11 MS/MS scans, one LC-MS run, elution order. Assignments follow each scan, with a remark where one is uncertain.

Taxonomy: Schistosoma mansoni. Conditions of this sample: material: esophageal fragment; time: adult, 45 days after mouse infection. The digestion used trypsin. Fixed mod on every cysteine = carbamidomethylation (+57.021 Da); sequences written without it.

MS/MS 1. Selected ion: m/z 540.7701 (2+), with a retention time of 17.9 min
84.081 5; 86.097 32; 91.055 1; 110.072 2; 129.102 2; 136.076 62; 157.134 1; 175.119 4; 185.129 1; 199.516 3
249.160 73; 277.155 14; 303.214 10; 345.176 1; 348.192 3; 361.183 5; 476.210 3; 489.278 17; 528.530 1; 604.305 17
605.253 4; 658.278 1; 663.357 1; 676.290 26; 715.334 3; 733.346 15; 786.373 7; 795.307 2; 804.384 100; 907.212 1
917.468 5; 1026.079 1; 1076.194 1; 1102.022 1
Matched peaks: 84.081 is K-NH3 immonium | 86.097 is L/I immonium | 129.102 is y1-H2O | 136.076 is Y immonium | 157.134 is internal IA-CO | 185.129 is internal IA | 249.160 is a2 | 277.155 is b2 | 303.214 is y2 | 348.192 is b3 | 489.278 is y4 | 604.305 is y5 | 715.334 is y6-H2O | 733.346 is y6 | 786.373 is y7-H2O | 804.384 is y7 | 917.468 is y8
Top hit: YIAEDADRK
Est. probability: 0.99

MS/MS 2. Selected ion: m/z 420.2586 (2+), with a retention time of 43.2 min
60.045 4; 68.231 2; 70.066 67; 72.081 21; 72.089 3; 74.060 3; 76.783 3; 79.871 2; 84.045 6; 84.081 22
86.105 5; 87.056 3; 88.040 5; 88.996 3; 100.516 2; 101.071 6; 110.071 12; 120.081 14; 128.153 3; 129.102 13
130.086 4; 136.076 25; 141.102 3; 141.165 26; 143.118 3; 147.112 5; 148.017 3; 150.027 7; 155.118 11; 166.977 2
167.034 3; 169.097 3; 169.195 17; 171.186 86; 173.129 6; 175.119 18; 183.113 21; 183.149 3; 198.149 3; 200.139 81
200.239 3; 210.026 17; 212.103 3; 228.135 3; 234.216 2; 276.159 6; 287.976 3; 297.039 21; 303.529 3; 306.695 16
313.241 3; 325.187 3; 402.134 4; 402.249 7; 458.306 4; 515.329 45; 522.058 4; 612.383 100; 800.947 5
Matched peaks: 70.066 is P immonium | 87.056 is a1 | 175.119 is y1 | 200.139 is a2 | 212.103 is internal PGG | 228.135 is b2 | 306.695 is y6^2 | 325.187 is b3 | 458.306 is y4 | 515.329 is y5 | 612.383 is y6
Top hit: NLPGGLLR
Est. probability: 0.90

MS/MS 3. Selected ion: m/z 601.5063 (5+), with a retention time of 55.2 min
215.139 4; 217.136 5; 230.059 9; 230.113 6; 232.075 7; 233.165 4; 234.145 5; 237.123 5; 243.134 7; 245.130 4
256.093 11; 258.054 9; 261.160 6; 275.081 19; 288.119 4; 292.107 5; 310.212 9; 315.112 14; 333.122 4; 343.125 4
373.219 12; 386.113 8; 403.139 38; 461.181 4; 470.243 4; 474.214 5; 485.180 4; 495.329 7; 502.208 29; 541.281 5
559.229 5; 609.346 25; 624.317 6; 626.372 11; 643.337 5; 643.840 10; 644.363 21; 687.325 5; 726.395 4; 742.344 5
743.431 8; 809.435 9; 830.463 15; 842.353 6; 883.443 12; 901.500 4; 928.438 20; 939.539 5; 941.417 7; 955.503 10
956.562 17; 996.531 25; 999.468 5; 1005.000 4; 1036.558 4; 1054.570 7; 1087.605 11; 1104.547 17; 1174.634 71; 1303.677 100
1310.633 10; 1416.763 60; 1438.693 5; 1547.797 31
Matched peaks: 215.139 is internal LE-CO | 217.136 is internal ML-CO | 230.113 is internal TQ | 232.075 is internal CA | 243.134 is internal LE | 245.130 is internal ML | 258.054 is b2-NH3 | 275.081 is b2 | 310.212 is internal PVI | 315.112 is internal CAT-H2O | 333.122 is internal CAT | 373.219 is y3 | 386.113 is b3-NH3 | 403.139 is b3 | 461.181 is internal CATQ | 470.243 is internal PVIC | 474.214 is a4 | 485.180 is b4-NH3 | 502.208 is b4 | 541.281 is internal PVICA | 559.229 is b5 | 609.346 is y5-NH3 | 626.372 is y5 | 643.337 is y11-H2O^2 | 687.325 is b6 | 883.443 is b8 | 939.539 is y8-NH3 | 956.562 is y8 | 996.531 is b9 | 1087.605 is y9 | 1174.634 is y10 | 1303.677 is y11 | 1310.633 is b12-H2O | 1416.763 is y12 | 1438.693 is b13-H2O | 1547.797 is y13
Top hit: CNQVGKPVICATQMLESMTTKPRPTR
Est. probability: 0.99

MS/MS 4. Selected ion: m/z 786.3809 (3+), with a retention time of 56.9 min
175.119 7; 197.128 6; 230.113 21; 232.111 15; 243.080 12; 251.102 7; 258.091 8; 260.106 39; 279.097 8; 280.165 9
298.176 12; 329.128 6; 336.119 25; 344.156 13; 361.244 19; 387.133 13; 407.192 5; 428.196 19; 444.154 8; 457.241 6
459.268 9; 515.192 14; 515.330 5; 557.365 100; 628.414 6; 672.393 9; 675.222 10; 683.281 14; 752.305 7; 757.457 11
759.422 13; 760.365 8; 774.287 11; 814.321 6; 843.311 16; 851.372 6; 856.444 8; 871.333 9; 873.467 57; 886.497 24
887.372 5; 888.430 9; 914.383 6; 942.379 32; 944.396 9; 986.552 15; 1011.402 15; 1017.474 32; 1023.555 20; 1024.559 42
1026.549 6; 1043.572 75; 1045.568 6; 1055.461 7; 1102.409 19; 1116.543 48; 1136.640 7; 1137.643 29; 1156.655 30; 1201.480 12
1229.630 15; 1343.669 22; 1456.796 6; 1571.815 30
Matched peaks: 197.128 is internal PV | 232.111 is a2 | 258.091 is internal CP | 260.106 is b2 | 280.165 is internal PVT-H2O | 298.176 is internal PVT | 329.128 is internal CPA | 361.244 is y3 | 387.133 is internal PCE | 428.196 is b4 | 444.154 is internal PCEG | 515.192 is internal PCEGA | 557.365 is y5 | 672.393 is y6 | 675.222 is internal PCEGAC | 759.422 is y7 | 814.321 is b7 | 856.444 is y8-NH3 | 873.467 is y8 | 914.383 is a9 | 942.379 is b9 | 986.552 is y9 | 1026.549 is y10-NH3 | 1043.572 is y10 | 1102.409 is b10 | 1156.655 is y11 | 1201.480 is b11
Top hit: VCPAPCEGACVLGINSDPVTIK
Est. probability: 0.99
Another precursor seems to contribute: TQNIVEQWDNLGR [z=2] - 175.119 is y1 | 230.113 is b2 | 344.156 is b3 | 457.241 is b4 | 459.268 is y4 | 888.430 is y7 | 1017.474 is y8 | 1116.543 is y9 | 1229.630 is y10 | 1343.669 is y11

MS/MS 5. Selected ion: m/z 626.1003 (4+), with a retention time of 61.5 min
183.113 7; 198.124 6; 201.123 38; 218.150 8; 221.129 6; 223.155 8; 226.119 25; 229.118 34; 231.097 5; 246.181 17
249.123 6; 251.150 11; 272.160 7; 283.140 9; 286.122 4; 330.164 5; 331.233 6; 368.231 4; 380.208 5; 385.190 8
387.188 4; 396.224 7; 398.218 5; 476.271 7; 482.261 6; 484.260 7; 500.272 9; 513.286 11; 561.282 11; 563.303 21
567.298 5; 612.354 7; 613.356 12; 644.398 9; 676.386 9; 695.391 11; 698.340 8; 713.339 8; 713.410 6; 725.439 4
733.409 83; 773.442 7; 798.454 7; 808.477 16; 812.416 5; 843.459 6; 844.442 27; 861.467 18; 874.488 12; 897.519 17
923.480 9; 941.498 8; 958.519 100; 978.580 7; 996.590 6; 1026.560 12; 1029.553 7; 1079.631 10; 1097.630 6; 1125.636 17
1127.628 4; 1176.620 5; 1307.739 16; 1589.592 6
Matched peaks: 198.124 is internal PQ-CO | 201.123 is a2 | 221.129 is internal TF-CO | 226.119 is internal PQ | 229.118 is b2 | 231.097 is internal ET | 246.181 is y2 | 249.123 is internal TF | 272.160 is internal TGI | 283.140 is internal PQG | 286.122 is internal PGM | 330.164 is b3 | 385.190 is internal PGMV | 387.188 is b4 | 396.224 is internal PQGL | 476.271 is y4 | 482.261 is b5-H2O | 484.260 is internal PGMVV | 500.272 is b5 | 563.303 is y5 | 613.356 is b6 | 676.386 is y6 | 733.409 is y7 | 843.459 is y8-H2O | 844.442 is y8-NH3 | 861.467 is y8 | 941.498 is y9-NH3 | 958.519 is y9 | 1026.560 is b10 | 1029.553 is y10 | 1097.630 is a11 | 1125.636 is b11 | 1176.620 is y11 | 1307.739 is b13-H2O
Top hit: VETGIIKPGMVVTFAPQGLSTEVK
Est. probability: 0.99
Another precursor seems to contribute: HLFYHADTNKDGLLTEAEIIAK [z=4] - 218.150 is y2 | 251.150 is b2 | 331.233 is y3 | 398.218 is b3 | 561.282 is b4 | 644.398 is y6 | 698.340 is b5 | 773.442 is y7 | 874.488 is y8

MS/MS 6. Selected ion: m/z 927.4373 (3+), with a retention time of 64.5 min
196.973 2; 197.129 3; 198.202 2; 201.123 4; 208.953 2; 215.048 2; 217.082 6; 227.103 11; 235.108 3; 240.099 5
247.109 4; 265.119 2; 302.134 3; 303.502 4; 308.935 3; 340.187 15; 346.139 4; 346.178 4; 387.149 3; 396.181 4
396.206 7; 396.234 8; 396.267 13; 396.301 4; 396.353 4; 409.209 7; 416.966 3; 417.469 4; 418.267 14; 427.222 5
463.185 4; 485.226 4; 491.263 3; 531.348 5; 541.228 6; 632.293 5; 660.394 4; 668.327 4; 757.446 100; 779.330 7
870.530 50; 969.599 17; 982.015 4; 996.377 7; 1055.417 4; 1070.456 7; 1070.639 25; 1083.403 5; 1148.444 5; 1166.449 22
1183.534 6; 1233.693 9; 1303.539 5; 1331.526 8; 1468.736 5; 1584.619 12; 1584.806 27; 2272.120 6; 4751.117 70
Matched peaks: 201.123 is y2-NH3 | 217.082 is internal SE | 227.103 is internal PE | 235.108 is internal FS | 247.109 is internal YT-H2O | 265.119 is internal YT | 340.187 is internal LPE | 418.267 is y4 | 427.222 is internal PEIS | 485.226 is b4 | 531.348 is y5 | 632.293 is b5 | 660.394 is y6 | 757.446 is y7 | 779.330 is b6 | 870.530 is y8 | 969.599 is y9 | 996.377 is b8 | 1055.417 is a9 | 1070.639 is y10 | 1083.403 is b9 | 1166.449 is b10-H2O | 1233.693 is y11 | 1303.539 is a11 | 1331.526 is b11
Top hit: (pyro)-QVHHFM(ox)GCSTFSEYTVLPEISLAK
Est. probability: 0.99

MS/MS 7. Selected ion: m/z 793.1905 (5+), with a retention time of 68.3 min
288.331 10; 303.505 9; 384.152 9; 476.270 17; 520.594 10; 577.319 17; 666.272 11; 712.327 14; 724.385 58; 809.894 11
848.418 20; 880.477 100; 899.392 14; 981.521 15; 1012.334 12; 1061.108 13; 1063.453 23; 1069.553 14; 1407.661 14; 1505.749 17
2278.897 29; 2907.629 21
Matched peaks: 476.270 is y4 | 577.319 is y5 | 724.385 is y6 | 880.477 is y8 | 981.521 is y9 | 1505.749 is b13
Top hit: LISVHCERDPANIPWDKDGAEYVVESTGVFTTIDK
Est. probability: 0.60
Not ruled out: something unlisted (0.40)

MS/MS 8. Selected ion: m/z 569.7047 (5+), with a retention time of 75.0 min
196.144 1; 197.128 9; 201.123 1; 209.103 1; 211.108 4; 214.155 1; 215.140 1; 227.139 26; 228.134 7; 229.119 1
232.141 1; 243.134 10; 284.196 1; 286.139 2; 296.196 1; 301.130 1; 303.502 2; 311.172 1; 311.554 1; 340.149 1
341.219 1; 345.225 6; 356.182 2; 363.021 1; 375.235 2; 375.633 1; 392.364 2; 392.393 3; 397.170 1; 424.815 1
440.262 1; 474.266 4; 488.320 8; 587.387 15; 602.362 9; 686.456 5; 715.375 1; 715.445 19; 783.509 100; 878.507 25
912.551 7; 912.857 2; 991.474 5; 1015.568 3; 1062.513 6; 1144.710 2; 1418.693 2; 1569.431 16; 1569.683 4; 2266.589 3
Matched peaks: 232.141 is y2 | 284.196 is b3 | 286.139 is internal IDG | 341.219 is internal IVQ | 345.225 is y3 | 474.266 is y4 | 602.362 is y5 | 715.445 is y6 | 878.507 is y7 | 1015.568 is y8
Top hit: AIVQIDGAPFRQWFEAHYLKELGR
Est. probability: 0.90

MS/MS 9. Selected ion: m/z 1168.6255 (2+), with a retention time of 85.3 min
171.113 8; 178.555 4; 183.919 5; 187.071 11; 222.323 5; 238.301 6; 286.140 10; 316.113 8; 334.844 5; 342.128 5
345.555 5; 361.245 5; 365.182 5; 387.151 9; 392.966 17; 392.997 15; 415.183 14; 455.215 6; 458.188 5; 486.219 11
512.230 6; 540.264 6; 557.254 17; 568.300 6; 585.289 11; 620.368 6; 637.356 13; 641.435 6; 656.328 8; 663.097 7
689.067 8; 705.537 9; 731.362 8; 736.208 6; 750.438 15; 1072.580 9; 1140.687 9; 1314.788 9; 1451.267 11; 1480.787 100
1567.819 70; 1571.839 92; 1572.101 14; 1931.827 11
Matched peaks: 171.113 is b2 | 286.140 is internal VGE | 316.113 is internal GEE | 342.128 is internal PED | 361.245 is y3 | 387.151 is internal GEEA | 415.183 is internal VGEE | 455.215 is internal PEDL | 568.300 is internal PEDLL | 585.289 is b6 | 637.356 is y5 | 656.328 is b7 | 731.362 is internal PEDLLY | 750.438 is y6 | 1480.787 is y12 | 1567.819 is y13
Top hit: AVVGEEALSPEDLLYLEFLTK
Est. probability: 0.90

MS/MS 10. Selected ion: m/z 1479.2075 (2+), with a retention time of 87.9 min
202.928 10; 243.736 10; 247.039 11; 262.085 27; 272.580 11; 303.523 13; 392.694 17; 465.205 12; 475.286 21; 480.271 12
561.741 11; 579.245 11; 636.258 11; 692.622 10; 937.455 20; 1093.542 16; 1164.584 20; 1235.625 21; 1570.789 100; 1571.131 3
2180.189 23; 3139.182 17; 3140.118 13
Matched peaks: 262.085 is b2 | 475.286 is y5 | 937.455 is y9 | 1093.542 is y11 | 1164.584 is y12 | 1235.625 is y13
Top hit: NM(ox)ITGTSQADCAMLIVAAGVGEFEAGISK
Est. probability: 0.55
Not ruled out: NMITGTSQADCAM(ox)LIVAAGVGEFEAGISK (0.05); something unlisted (0.40)
Positional isomers that this scan does not fully resolve.

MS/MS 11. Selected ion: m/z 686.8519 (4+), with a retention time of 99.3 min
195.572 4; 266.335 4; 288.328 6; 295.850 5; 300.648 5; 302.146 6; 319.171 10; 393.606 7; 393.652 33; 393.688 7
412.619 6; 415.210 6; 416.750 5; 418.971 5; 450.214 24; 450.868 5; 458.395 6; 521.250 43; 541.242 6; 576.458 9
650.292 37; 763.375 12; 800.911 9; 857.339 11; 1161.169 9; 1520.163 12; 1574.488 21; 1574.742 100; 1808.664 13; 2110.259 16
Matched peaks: 302.146 is y3-NH3 | 319.171 is y3 | 450.214 is y4 | 521.250 is y5 | 650.292 is y6 | 763.375 is y7
Top hit: AGAGSATLSMAYAGVRFAVSLLEAMSGR
Est. probability: 0.60
Not ruled out: something unlisted (0.40)